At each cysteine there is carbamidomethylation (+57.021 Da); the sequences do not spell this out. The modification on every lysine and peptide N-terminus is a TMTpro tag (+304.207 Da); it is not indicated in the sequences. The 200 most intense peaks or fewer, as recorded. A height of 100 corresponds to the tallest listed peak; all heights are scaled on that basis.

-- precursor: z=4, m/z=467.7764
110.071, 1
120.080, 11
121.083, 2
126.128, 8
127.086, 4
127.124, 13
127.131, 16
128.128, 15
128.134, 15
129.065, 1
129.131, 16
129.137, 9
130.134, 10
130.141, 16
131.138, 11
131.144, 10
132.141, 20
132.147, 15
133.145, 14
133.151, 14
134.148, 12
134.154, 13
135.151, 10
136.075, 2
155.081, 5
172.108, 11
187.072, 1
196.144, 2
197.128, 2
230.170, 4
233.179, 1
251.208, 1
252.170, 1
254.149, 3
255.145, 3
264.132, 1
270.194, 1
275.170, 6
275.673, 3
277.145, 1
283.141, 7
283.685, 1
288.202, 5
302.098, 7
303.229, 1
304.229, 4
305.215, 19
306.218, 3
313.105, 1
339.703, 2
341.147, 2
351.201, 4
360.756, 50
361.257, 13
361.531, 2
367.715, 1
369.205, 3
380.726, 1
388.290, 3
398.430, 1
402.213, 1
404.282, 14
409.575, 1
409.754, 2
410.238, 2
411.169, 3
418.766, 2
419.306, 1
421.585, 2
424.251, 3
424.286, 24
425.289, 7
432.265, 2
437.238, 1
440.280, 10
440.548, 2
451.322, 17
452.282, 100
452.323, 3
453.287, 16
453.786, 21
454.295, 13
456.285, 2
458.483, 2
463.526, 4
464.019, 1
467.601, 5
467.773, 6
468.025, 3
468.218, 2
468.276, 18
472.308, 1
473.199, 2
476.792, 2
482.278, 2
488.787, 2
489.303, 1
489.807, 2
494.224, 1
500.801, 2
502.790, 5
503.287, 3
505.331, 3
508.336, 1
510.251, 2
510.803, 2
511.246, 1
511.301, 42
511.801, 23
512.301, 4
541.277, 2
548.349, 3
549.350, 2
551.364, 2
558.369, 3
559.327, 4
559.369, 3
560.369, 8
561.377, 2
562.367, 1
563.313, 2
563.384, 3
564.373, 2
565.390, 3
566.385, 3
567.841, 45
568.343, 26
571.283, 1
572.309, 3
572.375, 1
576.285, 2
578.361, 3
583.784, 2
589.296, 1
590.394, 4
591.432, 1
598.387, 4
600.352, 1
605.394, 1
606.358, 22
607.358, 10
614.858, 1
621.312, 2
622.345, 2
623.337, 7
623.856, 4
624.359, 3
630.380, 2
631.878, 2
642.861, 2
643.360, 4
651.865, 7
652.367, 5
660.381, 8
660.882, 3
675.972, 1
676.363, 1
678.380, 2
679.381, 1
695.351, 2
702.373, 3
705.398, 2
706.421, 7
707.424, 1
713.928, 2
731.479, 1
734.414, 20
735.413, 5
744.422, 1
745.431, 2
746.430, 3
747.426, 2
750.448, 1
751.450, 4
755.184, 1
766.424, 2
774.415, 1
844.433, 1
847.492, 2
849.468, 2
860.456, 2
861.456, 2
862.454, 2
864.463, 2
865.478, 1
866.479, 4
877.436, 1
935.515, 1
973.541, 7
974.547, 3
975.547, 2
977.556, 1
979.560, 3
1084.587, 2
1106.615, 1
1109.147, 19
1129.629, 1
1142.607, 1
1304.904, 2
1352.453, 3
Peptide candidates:
  FPGQLN[Deamidated]ADLRK (99%)
Mods: deamidation on N6 | Elemental formula: C72[13C]14H140N18[15N]4O23 | Monoisotopic mass: 1867.0813 Da | Error: -2.6 ppm | Explained intensity: 69% | Cleavages seen: 8 of 10 | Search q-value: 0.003 | Residues the ladder does not order: A7-D8, L9-R10
Peak labels: 120.08 Imm-F, 121.08 Imm-F+i, 126.13 tag reporter, 127.09 internal PG-CO, 127.12 tag reporter, 127.13 tag reporter, 128.13 tag reporter, 128.13 tag reporter, 129.13 tag reporter, 129.14 tag reporter, 130.13 tag reporter, 130.14 tag reporter, 131.14 tag reporter, 131.14 tag reporter, 132.14 tag reporter, 132.15 tag reporter, 133.15 tag reporter, 133.15 tag reporter, 134.15 tag reporter, 134.15 tag reporter, 135.15 tag reporter, 155.08 internal PG, 187.07 internal N[Deamidated]A, 270.19 internal LR, 283.14 internal PGQ, 302.10 internal N[Deamidated]AD, 305.22 intact tag, 306.22 intact tag+i, 360.76 y3²⁺, 361.26 y3²⁺+i, 409.75 y4-NH3²⁺, 421.59 y8³⁺, 424.29 a1, 425.29 a1+i, 451.32 y1, 452.28 b1, 452.32 y1+i, 453.29 b1+i, 453.79 y5²⁺, 463.53 precursor-NH3⁴⁺, 467.77 precursor⁴⁺, 468.03 precursor⁴⁺+i, 502.79 y6-NH3²⁺, 503.29 y6-NH3²⁺+i, 511.30 y6²⁺, 511.80 y6²⁺+i, 512.30 y6²⁺+2i, 559.33 y7-NH3²⁺, 567.84 y7²⁺, 568.34 y7²⁺+i, 578.36 a3, 590.39 y2-NH3, 606.36 b3, 607.36 b3+i, 631.88 y8²⁺, 651.87 y9-NH3²⁺, 652.37 y9-NH3²⁺+i, 660.38 y9²⁺, 660.88 y9²⁺+i, 706.42 a4, 707.42 a4+i, 734.41 b4, 735.41 b4+i, 847.49 b5

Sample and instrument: The sample was prepared from Homo sapiens. The sample: run type: fraction series; material: spinal cord tissue; extract: high-pH reversed-phase peptide fraction; fraction: 05. The sample was digested using trypsin. Spectra were recorded on Orbitrap Astral using HCD fragmentation.